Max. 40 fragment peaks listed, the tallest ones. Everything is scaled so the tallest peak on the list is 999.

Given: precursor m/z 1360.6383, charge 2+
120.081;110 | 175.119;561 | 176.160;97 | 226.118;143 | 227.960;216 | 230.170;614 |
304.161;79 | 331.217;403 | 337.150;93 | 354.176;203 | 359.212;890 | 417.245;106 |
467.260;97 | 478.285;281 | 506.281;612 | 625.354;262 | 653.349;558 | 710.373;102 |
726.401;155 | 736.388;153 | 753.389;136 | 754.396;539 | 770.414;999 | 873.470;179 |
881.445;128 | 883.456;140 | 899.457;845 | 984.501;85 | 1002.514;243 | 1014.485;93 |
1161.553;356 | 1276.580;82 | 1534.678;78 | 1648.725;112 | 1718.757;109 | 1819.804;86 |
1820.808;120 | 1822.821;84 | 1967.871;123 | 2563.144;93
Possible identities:
1) [TMT6plex]-EFFTFTANEQDFDEPQQLER	0.99
PTMs: a TMT 6/10/11-plex tag on the N-terminus | Chemical formula: C119[13C]4H175N28[15N]O41 | Calculated monoisotopic mass: 2719.2605 Da | Backbone bonds with an ion: 14 of 19 | Protein: RE40518p (TwdlM, Q9VBE2) | Species: Drosophila melanogaster | Order not fixed by the main ion series: A7-Q10, P15-Q17
What each peak is:
175.119 y1
304.161 y2
417.245 y3
770.414 y6
899.457 y7
1014.485 y8
1161.553 y9
1276.580 y10
1718.757 y14
1819.804 y15
359.212 b1
506.281 b2
653.349 b3
754.396 b4
1002.514 b6
753.389 y6-NH3
881.445 y7-H2O
736.388 b4-H2O
883.456 b5-H2O
984.501 b6-H2O
331.217 a1
478.285 a2
625.354 a3
726.401 a4
226.118 internal PQ
354.176 internal PQQ
467.260 internal PQQL
120.081 imm. F
230.170 whole tag
1820.808 y15 iso1

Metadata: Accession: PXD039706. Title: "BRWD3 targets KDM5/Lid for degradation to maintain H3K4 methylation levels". Source organism: Drosophila melanogaster. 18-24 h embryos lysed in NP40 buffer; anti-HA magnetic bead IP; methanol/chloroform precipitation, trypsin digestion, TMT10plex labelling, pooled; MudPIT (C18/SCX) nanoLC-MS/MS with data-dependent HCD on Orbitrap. Sample details: material: embryos; time: 18-24 h after egg laying; extract: anti-HA immunoprecipitation; mixed conditions: BRWD3-HA IP and Oregon-R control IP, 3 replicates each. Peptides were produced with trypsin as the protease. Data were collected with HCD fragmentation on Orbitrap Fusion.